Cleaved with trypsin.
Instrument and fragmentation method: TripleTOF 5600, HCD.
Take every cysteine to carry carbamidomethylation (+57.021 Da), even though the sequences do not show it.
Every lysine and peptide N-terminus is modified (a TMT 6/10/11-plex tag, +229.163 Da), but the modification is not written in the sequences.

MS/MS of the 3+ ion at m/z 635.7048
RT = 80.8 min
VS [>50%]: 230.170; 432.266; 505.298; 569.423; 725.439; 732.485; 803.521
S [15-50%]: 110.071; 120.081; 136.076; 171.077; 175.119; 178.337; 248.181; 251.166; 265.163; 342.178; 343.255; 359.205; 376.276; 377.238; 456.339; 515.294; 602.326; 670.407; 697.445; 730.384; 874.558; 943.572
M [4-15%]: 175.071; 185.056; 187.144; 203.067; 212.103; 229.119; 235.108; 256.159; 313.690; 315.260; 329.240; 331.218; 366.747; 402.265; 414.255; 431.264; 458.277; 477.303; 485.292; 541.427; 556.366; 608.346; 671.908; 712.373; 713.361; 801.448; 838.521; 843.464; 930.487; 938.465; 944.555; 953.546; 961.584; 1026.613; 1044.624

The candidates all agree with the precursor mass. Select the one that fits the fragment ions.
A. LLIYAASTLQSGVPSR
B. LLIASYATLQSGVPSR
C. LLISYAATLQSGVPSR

Best fit: A
b and y ion matches: 14 for A, 11 for B and 11 for C.

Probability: 99%
Peak assignments: 136.076 imm. Y, 175.119 y1, 230.170 cleaved tag, 235.108 YA internal, 315.260 a1, 342.178 y3-NH3, 343.255 b1, 359.205 y3, 456.339 b2, 458.277 y4, 515.294 y5, 541.427 a3, 569.423 b3, 602.326 y6, 712.373 y7-H2O, 713.361 y7-NH3, 730.384 y7, 732.485 b4, 803.521 b5, 843.464 y8, 874.558 b6, 943.572 b7-H2O, 961.584 b7, 1044.624 b8-H2O